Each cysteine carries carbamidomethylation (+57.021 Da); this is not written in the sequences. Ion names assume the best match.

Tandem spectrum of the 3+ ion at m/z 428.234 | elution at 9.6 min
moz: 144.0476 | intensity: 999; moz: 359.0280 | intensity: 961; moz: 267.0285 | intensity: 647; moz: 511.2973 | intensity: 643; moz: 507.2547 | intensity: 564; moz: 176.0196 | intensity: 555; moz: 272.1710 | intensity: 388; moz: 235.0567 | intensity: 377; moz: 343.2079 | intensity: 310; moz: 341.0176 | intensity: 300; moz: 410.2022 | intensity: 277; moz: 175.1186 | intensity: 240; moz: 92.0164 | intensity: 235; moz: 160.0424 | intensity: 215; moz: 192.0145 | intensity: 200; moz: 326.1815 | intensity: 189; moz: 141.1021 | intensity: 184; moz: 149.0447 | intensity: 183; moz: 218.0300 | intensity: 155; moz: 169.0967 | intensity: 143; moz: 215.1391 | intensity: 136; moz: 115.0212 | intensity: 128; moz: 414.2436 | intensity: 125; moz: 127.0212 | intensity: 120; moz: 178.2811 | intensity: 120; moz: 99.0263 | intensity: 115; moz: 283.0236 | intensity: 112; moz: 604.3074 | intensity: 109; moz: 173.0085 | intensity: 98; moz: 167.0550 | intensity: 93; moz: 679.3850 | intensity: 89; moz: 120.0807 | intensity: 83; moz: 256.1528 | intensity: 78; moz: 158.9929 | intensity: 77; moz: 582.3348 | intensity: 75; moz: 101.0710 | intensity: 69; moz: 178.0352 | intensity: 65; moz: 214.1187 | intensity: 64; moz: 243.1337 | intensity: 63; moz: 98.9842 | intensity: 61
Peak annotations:
  511.2973 y5
  507.2547 b5
  343.2079 y3
  410.2022 b4
  175.1186 y1
  326.1815 y3-NH3
  414.2436 y4
  604.3074 b6
  679.3850 y7
  256.1528 y5 2+
  582.3348 y6
  101.0710 Q immonium
Proposed sequence: SPQPPPPAPAPAR
Probability: 99%
Elemental formula: C58H91N17O16
Monoisotopic mass: 1281.6830 Da
Share of listed intensity explained: 29%
Backbone bonds with an ion: 8 of 12
From protein: Neurosecretory protein VGF (VGF, O15240)
Species: Homo sapiens

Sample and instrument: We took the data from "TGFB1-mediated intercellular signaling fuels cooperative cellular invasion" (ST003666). Material from Homo sapiens was analysed. Sample details: material: conditioned medium; strain: leader subpopulation. Protein cleavage by trypsin. Instrument: Thermo Orbitrap Fusion Lumos Tribrid, HCD.